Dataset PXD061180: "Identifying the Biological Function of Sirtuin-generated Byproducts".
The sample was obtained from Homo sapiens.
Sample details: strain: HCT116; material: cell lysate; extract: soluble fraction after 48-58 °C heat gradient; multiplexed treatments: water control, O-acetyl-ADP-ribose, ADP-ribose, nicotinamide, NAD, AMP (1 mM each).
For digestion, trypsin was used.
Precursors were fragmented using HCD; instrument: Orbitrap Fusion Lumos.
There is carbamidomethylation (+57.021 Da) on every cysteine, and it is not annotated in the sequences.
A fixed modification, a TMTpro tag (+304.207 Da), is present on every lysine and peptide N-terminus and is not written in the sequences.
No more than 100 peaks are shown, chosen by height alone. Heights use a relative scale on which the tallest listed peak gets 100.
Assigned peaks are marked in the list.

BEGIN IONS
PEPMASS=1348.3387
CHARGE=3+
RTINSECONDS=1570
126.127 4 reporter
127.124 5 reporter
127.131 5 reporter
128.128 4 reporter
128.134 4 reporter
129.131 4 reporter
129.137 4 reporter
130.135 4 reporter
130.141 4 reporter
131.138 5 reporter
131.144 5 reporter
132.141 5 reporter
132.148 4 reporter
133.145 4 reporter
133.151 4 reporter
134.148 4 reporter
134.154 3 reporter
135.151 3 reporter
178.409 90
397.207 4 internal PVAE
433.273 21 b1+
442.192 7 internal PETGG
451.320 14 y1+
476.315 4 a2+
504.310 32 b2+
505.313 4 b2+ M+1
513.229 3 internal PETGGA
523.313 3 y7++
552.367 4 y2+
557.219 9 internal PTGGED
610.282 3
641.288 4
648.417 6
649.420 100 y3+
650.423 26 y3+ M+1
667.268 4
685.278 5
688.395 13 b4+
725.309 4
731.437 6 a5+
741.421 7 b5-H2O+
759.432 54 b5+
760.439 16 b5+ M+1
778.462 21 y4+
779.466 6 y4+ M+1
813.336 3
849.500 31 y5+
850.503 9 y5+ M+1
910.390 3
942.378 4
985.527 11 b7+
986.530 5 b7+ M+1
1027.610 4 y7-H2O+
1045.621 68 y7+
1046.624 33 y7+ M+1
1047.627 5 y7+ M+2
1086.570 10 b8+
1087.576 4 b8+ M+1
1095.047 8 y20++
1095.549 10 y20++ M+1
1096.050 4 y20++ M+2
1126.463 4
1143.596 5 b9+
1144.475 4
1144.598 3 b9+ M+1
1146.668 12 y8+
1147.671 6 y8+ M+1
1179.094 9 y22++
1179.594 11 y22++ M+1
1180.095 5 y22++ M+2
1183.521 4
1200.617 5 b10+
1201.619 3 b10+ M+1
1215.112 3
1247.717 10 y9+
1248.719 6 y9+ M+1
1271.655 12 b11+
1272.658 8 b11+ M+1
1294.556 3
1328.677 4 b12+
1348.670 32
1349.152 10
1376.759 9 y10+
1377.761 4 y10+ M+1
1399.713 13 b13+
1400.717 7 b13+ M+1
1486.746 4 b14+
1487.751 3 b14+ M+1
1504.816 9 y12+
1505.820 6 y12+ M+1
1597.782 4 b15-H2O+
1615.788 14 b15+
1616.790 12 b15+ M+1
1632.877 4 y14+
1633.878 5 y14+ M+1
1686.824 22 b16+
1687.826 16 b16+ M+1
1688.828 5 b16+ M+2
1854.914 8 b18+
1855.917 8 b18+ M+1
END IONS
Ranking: {"QAPSAPETGGAGASEAPAPTGGEDGAGAETTPVAEPTK": 0.99}
Mods: only the fixed ones | Chemical formula: C158[13C]14H274N42[15N]4O65 | Error: +1.1 ppm | Matched intensity: 83% | Bonds covered: 26 of 37 | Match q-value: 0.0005 | From protein: Rho guanine nucleotide exchange factor 10 (ARHGEF10, O15013) | Position in protein: 69-106 | Residues whose order the peaks leave open: P3-S4, P6-E7, P17-A18, P19-D24, G25-A26, G27-A28, P32-V33